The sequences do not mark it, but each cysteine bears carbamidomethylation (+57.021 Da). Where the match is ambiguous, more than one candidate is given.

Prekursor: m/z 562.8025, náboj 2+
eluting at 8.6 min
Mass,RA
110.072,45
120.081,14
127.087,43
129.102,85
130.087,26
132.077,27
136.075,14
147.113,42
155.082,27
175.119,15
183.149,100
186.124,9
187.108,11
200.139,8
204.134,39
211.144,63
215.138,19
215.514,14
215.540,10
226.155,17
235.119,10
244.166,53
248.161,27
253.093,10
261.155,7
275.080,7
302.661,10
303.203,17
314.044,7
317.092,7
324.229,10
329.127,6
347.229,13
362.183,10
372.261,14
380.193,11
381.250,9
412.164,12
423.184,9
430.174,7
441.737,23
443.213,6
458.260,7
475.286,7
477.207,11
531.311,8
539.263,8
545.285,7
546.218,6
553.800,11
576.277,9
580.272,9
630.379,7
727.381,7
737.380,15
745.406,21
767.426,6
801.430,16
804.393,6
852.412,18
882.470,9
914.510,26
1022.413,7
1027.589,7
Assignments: Imm-H (110.072) | y1-H2O (129.102) | y1-NH3 (130.087) | y1 (147.113) | y2-H2O (186.124) | y2-NH3 (187.108) | y2 (204.134) | a2 (215.138) | y3 (303.203) | b3-H2O (362.183) | b3 (380.193) | y8++ (441.737) | internal-DVVE (443.213) | b4-H2O (477.207) | y5 (531.311) | precursor-H2O++ (553.800) | b5-H2O (576.277) | y6 (630.379) | y7 (745.406) | b7-H2O (804.393) | y8 (882.470)
Likeliest peptide: ELHDVVEVGK
Estimated probability: 0.99
Chemical formula: C49H81N13O17
Monoisotopic mass: 1123.5873 Da
Error: +2.8 ppm
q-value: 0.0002
Taxon: Brachypodium distachyon
Precursor neutral mass: 1123.590 Da
Order taken from the database: E1-L2, V6-E7
Probable second peptide in the scan: NCDDFQVTK, 2+, precursor 563.75. Ions: y2 (248.161) | b2 (275.080) | y3 (347.229) | y4 (475.286) | y6 (737.380) | y7 (852.412)

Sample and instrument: Origin (species): Brachypodium distachyon. Co-IP eluates run briefly on 12.5% SDS-PAGE, excised as single band, reduced, alkylated, in-gel trypsin digested; nanoLC on C18 PepMap 25 cm, 30 min gradient; Q Exactive HF-X top-15 DDA with HCD. The peptides come from proteins digested with trypsin. The fragmentation method was HCD.